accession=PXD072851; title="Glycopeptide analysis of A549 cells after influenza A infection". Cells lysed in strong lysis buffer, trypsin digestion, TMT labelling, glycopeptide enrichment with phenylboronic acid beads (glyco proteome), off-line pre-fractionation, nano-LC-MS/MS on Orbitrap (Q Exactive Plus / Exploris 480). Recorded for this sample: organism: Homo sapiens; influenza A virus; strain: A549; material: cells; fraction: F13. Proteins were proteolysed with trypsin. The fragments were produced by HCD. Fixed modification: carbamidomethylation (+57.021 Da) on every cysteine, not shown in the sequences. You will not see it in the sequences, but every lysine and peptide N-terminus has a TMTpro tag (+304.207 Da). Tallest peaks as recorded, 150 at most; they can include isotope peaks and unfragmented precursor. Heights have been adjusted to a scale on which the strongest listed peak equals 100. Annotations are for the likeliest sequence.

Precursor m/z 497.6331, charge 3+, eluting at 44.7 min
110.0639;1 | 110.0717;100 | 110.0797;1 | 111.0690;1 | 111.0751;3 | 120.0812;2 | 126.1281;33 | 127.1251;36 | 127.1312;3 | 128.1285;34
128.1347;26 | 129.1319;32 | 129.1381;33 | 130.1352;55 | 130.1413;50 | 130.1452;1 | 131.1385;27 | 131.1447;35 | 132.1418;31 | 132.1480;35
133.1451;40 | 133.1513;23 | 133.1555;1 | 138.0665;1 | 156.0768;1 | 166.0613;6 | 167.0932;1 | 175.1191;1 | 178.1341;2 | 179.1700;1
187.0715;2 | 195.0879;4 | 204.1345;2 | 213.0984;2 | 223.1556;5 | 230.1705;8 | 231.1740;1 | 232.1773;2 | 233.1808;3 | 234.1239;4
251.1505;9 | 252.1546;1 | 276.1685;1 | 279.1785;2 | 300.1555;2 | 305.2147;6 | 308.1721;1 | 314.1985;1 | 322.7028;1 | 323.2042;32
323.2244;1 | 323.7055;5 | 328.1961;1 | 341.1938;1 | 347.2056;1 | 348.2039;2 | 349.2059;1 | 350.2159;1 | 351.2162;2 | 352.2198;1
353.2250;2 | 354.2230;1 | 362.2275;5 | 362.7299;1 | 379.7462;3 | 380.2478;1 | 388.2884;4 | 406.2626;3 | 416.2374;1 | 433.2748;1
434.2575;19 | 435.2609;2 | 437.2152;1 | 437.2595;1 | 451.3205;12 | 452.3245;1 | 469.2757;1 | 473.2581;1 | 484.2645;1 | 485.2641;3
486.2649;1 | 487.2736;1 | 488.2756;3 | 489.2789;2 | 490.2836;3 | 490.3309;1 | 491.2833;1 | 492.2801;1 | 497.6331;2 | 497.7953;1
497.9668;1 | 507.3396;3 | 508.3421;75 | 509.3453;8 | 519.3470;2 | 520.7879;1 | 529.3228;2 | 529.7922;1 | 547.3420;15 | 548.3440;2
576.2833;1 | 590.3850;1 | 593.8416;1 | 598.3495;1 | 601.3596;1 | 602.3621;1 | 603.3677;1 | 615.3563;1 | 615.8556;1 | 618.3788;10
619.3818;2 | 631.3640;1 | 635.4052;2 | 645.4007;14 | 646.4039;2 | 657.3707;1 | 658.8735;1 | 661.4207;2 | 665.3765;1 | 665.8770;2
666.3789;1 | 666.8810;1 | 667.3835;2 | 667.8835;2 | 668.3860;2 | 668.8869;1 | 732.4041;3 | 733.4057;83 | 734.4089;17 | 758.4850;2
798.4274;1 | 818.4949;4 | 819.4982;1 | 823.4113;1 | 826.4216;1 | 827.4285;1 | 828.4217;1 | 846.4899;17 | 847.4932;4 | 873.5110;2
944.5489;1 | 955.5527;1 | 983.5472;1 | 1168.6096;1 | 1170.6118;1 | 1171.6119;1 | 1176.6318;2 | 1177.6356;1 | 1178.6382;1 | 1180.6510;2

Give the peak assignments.
m/z 451.3205: y1
m/z 508.3421: y2
m/z 645.4007: y3
m/z 323.2042: y3++
m/z 758.4850: y4
m/z 379.7462: y4++
m/z 873.5110: y5
m/z 437.2595: y5++
m/z 944.5489: y6
m/z 529.3228: y7++
m/z 434.2575: b1
m/z 547.3420: b2
m/z 618.3788: b3
m/z 733.4057: b4
m/z 846.4899: b5
m/z 983.5472: b6
m/z 492.2801: b6++
m/z 520.7879: b7++
m/z 490.3309: y2-H2O
m/z 406.2626: a1
m/z 519.3470: a2
m/z 590.3850: a3
m/z 818.4949: a5
m/z 955.5527: a6
m/z 497.6331: precursor+++
m/z 167.0932: int. HG-CO
m/z 187.0715: int. AD
m/z 195.0879: int. HG
m/z 223.1556: int. LH-CO
m/z 251.1505: int. LH
m/z 300.1555: int. LAD
m/z 308.1721: int. LHG
m/z 437.2152: int. ADLH
m/z 110.0717: H immonium
m/z 305.2147: cleaved tag
m/z 126.1281: reporter ion
m/z 127.1251: reporter ion
m/z 127.1312: reporter ion
m/z 128.1285: reporter ion
m/z 128.1347: reporter ion
m/z 129.1319: reporter ion
m/z 129.1381: reporter ion
m/z 130.1352: reporter ion
m/z 130.1413: reporter ion
m/z 130.1452: reporter ion
m/z 131.1385: reporter ion
m/z 131.1447: reporter ion
m/z 132.1418: reporter ion
m/z 132.1480: reporter ion
m/z 133.1451: reporter ion
m/z 133.1513: reporter ion
m/z 133.1555: reporter ion
m/z 111.0751: H immonium 13C
m/z 252.1546: int. LH 13C
m/z 323.7055: y3++ 13C
m/z 380.2478: y4++ 13C
m/z 435.2609: b1 13C
m/z 452.3245: y1 13C
m/z 497.9668: precursor+++ 13C
m/z 509.3453: y2 13C
m/z 548.3440: b2 13C
m/z 619.3818: b3 13C
m/z 646.4039: y3 13C
m/z 734.4089: b4 13C
m/z 819.4982: a5 13C
m/z 847.4932: b5 13C

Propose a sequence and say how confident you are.
- ELADLHGK [firm, 99%]

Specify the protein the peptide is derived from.
5-aminolevulinate synthase, non-specific, mitochondrial (ALAS1, P13196, Homo sapiens), residues 296 to 303.

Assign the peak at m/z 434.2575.
At m/z 434.2575 the ion is b1, which denotes the first residue (E), charge 1+.

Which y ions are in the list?
y1, y2, y3, y4, y5, y6 and y7.